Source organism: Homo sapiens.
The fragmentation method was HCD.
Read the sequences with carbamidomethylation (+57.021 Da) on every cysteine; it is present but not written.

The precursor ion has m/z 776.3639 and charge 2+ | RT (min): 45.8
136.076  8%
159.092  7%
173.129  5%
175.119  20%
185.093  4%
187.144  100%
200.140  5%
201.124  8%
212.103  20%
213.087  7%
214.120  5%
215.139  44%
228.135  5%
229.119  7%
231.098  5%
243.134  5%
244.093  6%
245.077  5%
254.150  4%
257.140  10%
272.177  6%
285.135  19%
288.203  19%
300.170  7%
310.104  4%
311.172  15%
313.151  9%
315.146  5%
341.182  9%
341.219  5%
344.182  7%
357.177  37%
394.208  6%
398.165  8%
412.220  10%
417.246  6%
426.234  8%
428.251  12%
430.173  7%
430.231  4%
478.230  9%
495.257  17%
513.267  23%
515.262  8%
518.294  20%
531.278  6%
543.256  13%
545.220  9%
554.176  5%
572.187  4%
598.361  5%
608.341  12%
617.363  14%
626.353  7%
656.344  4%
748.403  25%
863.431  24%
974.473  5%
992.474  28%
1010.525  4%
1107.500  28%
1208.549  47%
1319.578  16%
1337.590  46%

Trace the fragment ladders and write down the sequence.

The precursor m/z of 776.3639 at charge 2+ translates to a neutral mass of 1550.713 Da.

y ladder as read from the C-terminus, with water plus a proton (19.018) as the base:
y1 175.119: +156.101 = R
y2 288.203: +113.084 = L/I
y3 417.246: +129.043 = E
y4 518.294: +101.048 = T
y5 617.363: +99.069 = V
y6 748.403: +131.040 = M
y7 863.431: +115.028 = D
y8 992.474: +129.043 = E
y9 1107.500: +115.026 = D
y10 1208.549: +101.049 = T
y11 1337.590: +129.041 = E
Mass difference, last y ion to MH+: 214.13 = tentatively L/I + T, order unknown

b-ion ladder, read starting at the N-terminus, from a single proton (1.007):
b2 215.139: +214.132 = tentatively L/I + T, order unknown
b3 344.182: +129.043 = E

Partial sequence: [214.132 Da]ETDEDMVTELR. Read L as L or I.

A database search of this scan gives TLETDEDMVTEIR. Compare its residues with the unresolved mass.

TL accounts for the 214.132 gap (calc. 214.132).
The peptide's calculated mass is 1550.713 Da.

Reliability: high, 99%
Ion assignments: 187.144 (a2); 1208.549 (y10); 1337.590 (y11); 215.139 (b2); 992.474 (y8); 1107.500 (y9); 748.403 (y6); 863.431 (y7); 175.119 (y1); 518.294 (y4); 288.203 (y2); 1319.578 (y11-H2O); 617.363 (y5); 201.124 (internal VT); 344.182 (b3); 213.087 (internal ET-H2O); 417.246 (y3); 245.077 (internal DE); 231.098 (internal ET); 173.129 (internal VT-CO); 243.134 (internal LE)